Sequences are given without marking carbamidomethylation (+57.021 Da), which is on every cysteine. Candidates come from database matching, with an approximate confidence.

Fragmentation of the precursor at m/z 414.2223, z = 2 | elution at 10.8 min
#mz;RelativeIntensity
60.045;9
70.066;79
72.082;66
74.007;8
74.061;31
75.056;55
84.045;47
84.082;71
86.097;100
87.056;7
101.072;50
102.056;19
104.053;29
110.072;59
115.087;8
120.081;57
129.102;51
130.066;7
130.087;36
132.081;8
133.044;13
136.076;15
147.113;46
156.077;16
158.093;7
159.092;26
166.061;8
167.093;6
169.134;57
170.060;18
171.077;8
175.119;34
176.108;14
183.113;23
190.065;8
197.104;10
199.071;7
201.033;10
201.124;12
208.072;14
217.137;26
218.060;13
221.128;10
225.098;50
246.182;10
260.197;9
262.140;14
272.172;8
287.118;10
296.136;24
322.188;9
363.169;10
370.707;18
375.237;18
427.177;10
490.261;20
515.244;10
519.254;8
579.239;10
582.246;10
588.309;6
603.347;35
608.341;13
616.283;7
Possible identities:
1. SHLDSIR (prob. 0.99)
Modified residues: none
Chemical formula: C34H58N12O12
Matched intensity: 24%
Bond coverage: 5 of 6
Measured neutral mass: 826.430 Da
Stretches of unproven order: S5-I6
Assigned peaks:
imm. L/I	86.10
imm. H	110.07
b2	225.10
y5	603.35
y1	175.12
y4	490.26
y6(2+)	370.71
y3	375.24
a2	197.10
a1	60.05
y1-17	158.09

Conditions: Digestion: trypsin. The experiment used HCD for fragmentation.